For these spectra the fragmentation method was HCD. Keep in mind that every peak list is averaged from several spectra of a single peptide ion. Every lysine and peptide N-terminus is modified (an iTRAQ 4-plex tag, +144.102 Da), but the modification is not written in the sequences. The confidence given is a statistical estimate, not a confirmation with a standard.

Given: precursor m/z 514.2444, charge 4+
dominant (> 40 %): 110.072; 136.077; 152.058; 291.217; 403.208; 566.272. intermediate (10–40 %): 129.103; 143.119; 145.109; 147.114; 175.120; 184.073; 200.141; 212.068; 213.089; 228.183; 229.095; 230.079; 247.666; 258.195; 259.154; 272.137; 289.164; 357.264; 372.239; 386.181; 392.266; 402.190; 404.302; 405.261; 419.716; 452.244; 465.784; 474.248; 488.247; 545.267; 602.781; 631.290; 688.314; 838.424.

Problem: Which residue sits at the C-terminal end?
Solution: The residue is arginine (R).

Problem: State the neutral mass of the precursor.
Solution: 2052.948 Da, which is the difference m/z − 1.00728 multiplied by 4.

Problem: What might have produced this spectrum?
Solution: {"IVHDNDHNDGNIYNNR": 0.99}

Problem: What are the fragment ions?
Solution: [(110.072, "imm H"), (136.077, "imm Y"), (145.109, "intact tag"), (175.120, "y1"), (229.095, "internal NN"), (230.079, "internal DN"), (247.666, "b3^2"), (258.195, "b1"), (272.137, "y2-17"), (289.164, "y2"), (357.264, "b2"), (386.181, "y3-17"), (402.190, "b9^3"), (403.208, "y3"), (419.716, "b6^2"), (488.247, "b7^2"), (545.267, "b8^2"), (566.272, "y4"), (602.781, "b9^2"), (631.290, "b10^2"), (688.314, "b11^2"), (838.424, "b6")]

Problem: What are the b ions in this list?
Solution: b1, b2, b3, b6, b7, b8, b9, b10 and b11.

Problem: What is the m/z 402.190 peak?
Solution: What appears at m/z 402.190 is b9^3, namely the first 9 residues (IVHDNDHND), charge 3+.